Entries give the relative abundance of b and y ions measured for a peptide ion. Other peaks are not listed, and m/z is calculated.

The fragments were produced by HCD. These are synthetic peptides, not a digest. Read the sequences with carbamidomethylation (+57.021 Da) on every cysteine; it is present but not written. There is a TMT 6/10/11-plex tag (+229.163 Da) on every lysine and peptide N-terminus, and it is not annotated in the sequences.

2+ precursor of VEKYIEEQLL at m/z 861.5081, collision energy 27
245.186 2 y2
329.239 4 b1
373.245 2 y3
458.281 3 b2
546.347 7 b5++
610.868 14 b6++
675.389 19 b7++
739.419 76 b8++
795.961 100 b9++
815.539 2 b3
1091.687 2 b5
1220.729 2 b6
1264.735 1 y8
1349.772 2 b7
1393.778 2 y9

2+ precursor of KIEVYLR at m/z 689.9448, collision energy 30
175.119 100 y1
288.203 6 y2
451.266 8 y3
464.815 11 b4++
546.347 35 b5++
550.335 66 y4
587.428 20 b1
602.889 40 b6++
679.377 9 y5
700.512 7 b2
792.461 18 y6
829.555 61 b3
928.623 13 b4
1091.687 29 b5
1204.771 60 b6

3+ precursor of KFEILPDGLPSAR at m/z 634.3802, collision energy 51
175.119 58 y1
246.156 10 y2
294.218 28 b1++
333.188 5 y3
367.752 23 b2++
430.241 31 y4
432.273 100 b3++
488.815 15 b4++
543.325 4 y5
545.357 8 b5++
584.322 1 y11++
587.428 25 b1
600.346 70 y6
651.397 2 b7++
715.373 9 y7
734.497 9 b2
812.426 11 y8
863.539 22 b3
925.510 2 y9
976.623 4 b4
1038.594 1 y10
1089.707 2 b5

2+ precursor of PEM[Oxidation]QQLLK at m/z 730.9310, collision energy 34
376.276 100 y1
456.266 62 b2
489.360 41 y2
602.444 27 y3
603.301 8 b3
858.561 17 y5
859.418 9 b5
972.502 11 b6
1005.596 5 y6
1085.586 10 b7
1134.639 2 y7

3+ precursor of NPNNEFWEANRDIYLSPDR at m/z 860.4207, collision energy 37
175.119 100 y1
290.146 2 y2
344.213 82 b1
387.199 14 y3
441.266 5 b2
474.231 17 y4
555.309 11 b3
587.315 11 y5
624.820 3 y10++
660.339 22 y11++
669.352 11 b4
724.860 3 y12++
750.378 19 y6
798.394 36 b5
801.387 3 b11++
817.900 7 y13++
858.900 30 b12++
863.462 35 y7
891.434 17 y14++
945.463 31 b6
955.955 4 y15++
978.489 15 y8
996.974 23 b14++
1012.977 4 y16++
1053.516 11 b15++
1069.998 5 y17++
1097.032 9 b16++
1118.525 53 y18++
1131.542 9 b7
1145.558 6 b17++
1203.072 29 b18++
1260.585 9 b8
1331.622 5 b9

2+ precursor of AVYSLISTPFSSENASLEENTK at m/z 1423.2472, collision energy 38
301.207 58 b1
376.276 35 y1
400.276 75 b2
477.323 18 y2
563.339 49 b3
591.366 28 y3
650.371 100 b4
720.409 26 y4
763.455 92 b5
849.452 26 y5
876.539 72 b6
962.536 17 y6
963.571 36 b7
1049.568 23 y7
1064.619 9 b8
1120.605 10 y8
1234.648 8 y9
1363.690 4 y10
1450.722 3 y11
1537.754 4 y12
1781.875 7 y14

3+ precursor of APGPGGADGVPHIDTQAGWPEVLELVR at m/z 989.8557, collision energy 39
175.119 40 y1
274.187 5 y2
301.207 73 b1
387.271 24 y3
398.260 6 b2
455.282 33 b3
516.314 8 y4
552.334 3 b4
609.356 12 b5
621.825 15 b12++
629.398 10 y5
666.377 22 b6
678.367 5 b13++
728.466 24 y6
735.881 8 b14++
737.414 9 b7
786.404 3 b15++
850.434 5 b16++
852.441 45 b8
857.509 6 y7
885.952 3 b17++
909.463 100 b9
914.463 7 b18++
954.562 74 y8
1007.503 5 b19++
1008.531 99 b10
1140.641 14 y9
1197.663 40 y10
1242.643 3 b12
1268.700 39 y11
1396.758 13 y12
1497.806 35 y13
1612.833 32 y14
1725.917 19 y15
1862.976 5 y16
1960.029 8 y17

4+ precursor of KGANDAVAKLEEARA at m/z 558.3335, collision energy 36
246.156 2 y2
294.218 1 b1++
317.193 9 y3
358.247 2 b3++
415.268 1 b4++
446.236 1 y4
472.782 11 b5++
508.300 4 b6++
514.991 4 b9+++
552.685 2 b10+++
557.835 5 b7++
558.832 100 y8++
595.699 4 b11+++
608.367 1 y9++
638.714 8 b12+++
643.885 3 y10++
662.393 1 b13+++
701.399 1 y11++

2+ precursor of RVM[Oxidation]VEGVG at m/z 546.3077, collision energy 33
175.108 18 y2
232.129 6 y3
361.172 6 y4
366.225 6 b4++
386.271 8 b1
430.747 66 b5++
459.257 57 b6++
460.240 2 y5
508.792 100 b7++
632.375 2 b3
860.486 8 b5
917.508 19 b6

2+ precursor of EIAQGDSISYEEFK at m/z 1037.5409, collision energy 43
359.213 100 b1
376.276 25 y1
472.297 41 b2
523.344 20 y2
543.334 27 b3
652.387 10 y3
671.393 13 b4
728.414 4 b5
781.429 6 y4
843.441 22 b6
930.473 10 b7
944.493 3 y5
1031.525 6 y6
1043.557 2 b8
1130.589 3 b9
1231.641 3 y8
1403.689 1 y10